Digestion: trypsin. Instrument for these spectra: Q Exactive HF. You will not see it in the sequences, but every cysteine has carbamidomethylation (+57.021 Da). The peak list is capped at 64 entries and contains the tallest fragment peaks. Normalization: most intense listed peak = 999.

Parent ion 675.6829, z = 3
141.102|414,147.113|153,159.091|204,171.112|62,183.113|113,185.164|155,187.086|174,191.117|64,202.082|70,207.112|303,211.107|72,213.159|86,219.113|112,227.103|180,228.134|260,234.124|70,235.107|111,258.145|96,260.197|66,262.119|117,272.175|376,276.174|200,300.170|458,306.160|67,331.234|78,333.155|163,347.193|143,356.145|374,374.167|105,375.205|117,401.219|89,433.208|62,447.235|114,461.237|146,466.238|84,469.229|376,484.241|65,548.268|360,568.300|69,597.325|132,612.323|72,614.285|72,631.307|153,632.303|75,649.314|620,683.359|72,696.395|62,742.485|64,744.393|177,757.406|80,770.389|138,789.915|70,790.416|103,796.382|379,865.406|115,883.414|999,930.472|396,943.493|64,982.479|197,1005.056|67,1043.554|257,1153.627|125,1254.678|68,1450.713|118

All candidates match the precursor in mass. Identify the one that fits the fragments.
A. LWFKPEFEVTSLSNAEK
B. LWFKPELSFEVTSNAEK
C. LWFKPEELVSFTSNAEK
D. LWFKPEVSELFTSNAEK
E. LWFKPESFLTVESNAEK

Result: C, LWFKPEELVSFTSNAEK. For the b and y ions, the match counts are 9 for A, 10 for B, 14 for C, 11 for D and 9 for E.

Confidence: 99%
Identified fragments: y1 (147.113) | y3 (347.193) | y4 (461.237) | y5 (548.268) | y6 (649.314) | y7 (796.382) | y8 (883.414) | y9 (982.479) | y13 (1450.713) | b2 (300.170) | b3 (447.235) | b6^2 (401.219) | b7 (930.472) | b8 (1043.554) | y2-H2O (258.145) | y6-H2O (631.307) | y8-H2O (865.406) | y8-H2O^2 (433.208) | a2 (272.175) | internal LV-CO (185.164) | internal SN (202.082) | internal SF-CO (207.112) | internal LV (213.159) | internal PE (227.103) | internal SF (235.107) | internal PEE (356.145) | internal TSNA (374.167) | internal PEEL (469.229) | internal KPEE (484.241) | internal PEELV (568.300) | immonium W (159.091)